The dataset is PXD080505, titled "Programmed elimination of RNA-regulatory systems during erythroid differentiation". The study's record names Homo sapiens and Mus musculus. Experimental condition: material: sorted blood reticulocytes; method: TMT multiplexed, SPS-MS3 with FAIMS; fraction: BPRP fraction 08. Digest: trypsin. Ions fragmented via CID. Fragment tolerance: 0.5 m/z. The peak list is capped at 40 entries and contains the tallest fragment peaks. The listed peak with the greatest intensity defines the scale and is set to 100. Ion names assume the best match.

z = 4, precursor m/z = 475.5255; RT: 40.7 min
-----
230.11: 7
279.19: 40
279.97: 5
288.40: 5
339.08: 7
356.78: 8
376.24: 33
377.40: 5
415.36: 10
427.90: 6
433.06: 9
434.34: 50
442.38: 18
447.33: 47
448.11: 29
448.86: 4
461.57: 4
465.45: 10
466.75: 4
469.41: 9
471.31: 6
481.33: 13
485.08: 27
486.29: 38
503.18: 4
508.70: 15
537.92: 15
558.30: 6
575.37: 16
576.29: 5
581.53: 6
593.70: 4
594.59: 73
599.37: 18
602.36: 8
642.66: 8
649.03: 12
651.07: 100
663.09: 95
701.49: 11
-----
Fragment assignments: [(376.24, "y1 +K[TMT6plex]"), (447.33, "y2 +A"), (575.37, "y3 +Q"), (356.78, "y4++ +H"), (602.36, "y8++"), (651.07, "y9++ +P"), (434.34, "y9+++"), (415.36, "b2 +[TMT6plex]-GQ"), (486.29, "b3 +A"), (599.37, "b4 +L"), (481.33, "b7++ +PQD[Cation:Na]"), (537.92, "b8++ +L"), (594.59, "b9++ +L"), (663.09, "b10++ +H"), (558.30, "y3-NH3"), (377.40, "y1 M+1"), (576.29, "y3 M+1")]
Match: [TMT6plex]-GQALPQDLLHQAK[TMT6plex] plus a sodium ion in place of a proton (+21.982 Da), site not determined [0.90]
Measured neutral mass: 1898.073 Da